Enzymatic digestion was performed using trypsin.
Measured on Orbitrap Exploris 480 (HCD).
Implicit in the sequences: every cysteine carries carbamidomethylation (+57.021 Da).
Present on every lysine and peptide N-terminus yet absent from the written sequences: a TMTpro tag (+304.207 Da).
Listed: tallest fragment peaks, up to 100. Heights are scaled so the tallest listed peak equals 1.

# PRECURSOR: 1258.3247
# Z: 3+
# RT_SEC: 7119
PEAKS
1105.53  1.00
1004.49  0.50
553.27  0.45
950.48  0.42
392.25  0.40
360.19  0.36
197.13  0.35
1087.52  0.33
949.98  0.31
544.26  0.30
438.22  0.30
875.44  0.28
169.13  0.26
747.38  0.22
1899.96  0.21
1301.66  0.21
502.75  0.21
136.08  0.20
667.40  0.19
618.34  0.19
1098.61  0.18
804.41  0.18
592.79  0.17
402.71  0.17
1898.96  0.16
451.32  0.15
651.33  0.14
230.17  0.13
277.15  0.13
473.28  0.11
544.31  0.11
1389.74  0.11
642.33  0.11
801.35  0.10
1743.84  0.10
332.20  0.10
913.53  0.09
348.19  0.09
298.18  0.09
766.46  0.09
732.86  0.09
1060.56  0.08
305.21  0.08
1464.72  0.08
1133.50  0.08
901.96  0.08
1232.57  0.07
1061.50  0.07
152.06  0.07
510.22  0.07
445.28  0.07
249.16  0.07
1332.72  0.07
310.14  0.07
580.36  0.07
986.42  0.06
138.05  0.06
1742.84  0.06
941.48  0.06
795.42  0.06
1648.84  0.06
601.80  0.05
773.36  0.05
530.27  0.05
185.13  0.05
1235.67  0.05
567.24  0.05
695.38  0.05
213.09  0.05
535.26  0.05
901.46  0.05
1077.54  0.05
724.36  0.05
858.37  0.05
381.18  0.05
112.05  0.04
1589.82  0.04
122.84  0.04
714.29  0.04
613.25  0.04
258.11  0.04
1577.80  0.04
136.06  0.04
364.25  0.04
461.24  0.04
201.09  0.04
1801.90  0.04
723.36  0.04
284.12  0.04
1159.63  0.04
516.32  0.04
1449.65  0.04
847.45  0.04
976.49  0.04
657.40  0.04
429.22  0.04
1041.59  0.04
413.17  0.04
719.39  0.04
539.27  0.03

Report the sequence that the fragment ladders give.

The 3+ precursor ion, m/z 1258.3247, has neutral mass 3771.952 Da.

Starting from water plus a proton (19.018), the y series reads from the C-terminus:
y1 451.32: +432.30 = K(+304.21)
y2 580.36: +129.04 = E
y3 667.40: +87.04 = S
y4 766.46: +99.06 = V
y5 913.53: +147.07 = F
y6 1041.59: +128.06 = Q
y7 1098.61: +57.02 = G
y8 1235.67: +137.06 = H
y9 1332.72: +97.05 = P
y10 1389.74: +57.02 = G
y12 1589.82: +200.08 = perhaps A + E (order unknown)
y14 1801.90: +212.08 = perhaps D + P (order unknown)
y15 1898.96: +97.06 = P
MH+ exceeds the last y ion by 1874.00, corresponding to a stretch of undetermined residues

b ladder from the N-terminus, baseline proton = 1.007:
b1 392.25: +391.24 = S with the terminal +304.21
b3 618.34: +226.09 = perhaps E + P (order unknown)
b4 747.38: +129.04 = E
b5 804.41: +57.03 = G
b6 875.44: +71.03 = A
b7 1004.49: +129.05 = E
b8 1105.53: +101.04 = T
b10 1301.66: +196.13 = perhaps P + V (order unknown)
b11 1464.72: +163.06 = Y
b12 1577.80: +113.08 = L/I
b13 1648.84: +71.04 = A

The complement of y 1898.96 lies 226.17 from b 1648.84: possibly L/I + L/I

Putting the steps together: S<gap 226.09>EGAET<gap 196.13>YLA<gap 226.17>P<gap 212.08><gap 200.08>GPHGQFVSEK. This is not a full sequence. Mass does not tell L from I, so L stands for either.

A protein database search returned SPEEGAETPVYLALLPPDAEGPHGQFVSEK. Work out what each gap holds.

226.09 = PE (calculated 226.095)
196.13 = PV (calculated 196.121)
226.17 = LL (calculated 226.168)
212.08 = PD (calculated 212.080)
200.08 = AE (calculated 200.080)
Its calculated mass is 3771.949 Da, and the precursor gives 3771.952.

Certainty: high
Matched peaks: y1 451.32; y2 580.36; y3 667.40; y4 766.46; y5 913.53; y6 1041.59; y7 1098.61; y8 1235.67; y9 1332.72; y10 1389.74; y10 2+ 695.38; y12 1589.82; y12 2+ 795.42; y14 1801.90; y14 2+ 901.46; y15 1898.96; y15 2+ 949.98; b1 392.25; b3 618.34; b4 747.38; b5 804.41; b6 875.44; b7 1004.49; b8 1105.53; b10 1301.66; b11 1464.72; b12 1577.80; b13 1648.84; b8-H2O 1087.52; a1 364.25; a4 719.39; a6 847.45; a7 976.49; a8 1077.54; int. PV-CO 169.13; int. LA 185.13; int. PV 197.13; int. AE 201.09; int. PD 213.09; int. YL-CO 249.16; int. EGA 258.11; int. YL 277.15; int. PDA 284.12; int. TPV 298.18; int. PPD 310.14; int. YLA 348.19; int. PVY 360.19; int. PPDA 381.18; int. PEEG 413.17; int. TPVY 461.24; int. PVYL 473.28; int. PPDAE 510.22; int. PVYLA 544.31; int. PPDAEG 567.24; int. PEEGAE 613.25; int. PVYLAL 657.40; immonium Y 136.08; whole tag 305.21; y14 2+ isotope 901.96; y15 2+ isotope 950.48; y15 isotope 1899.96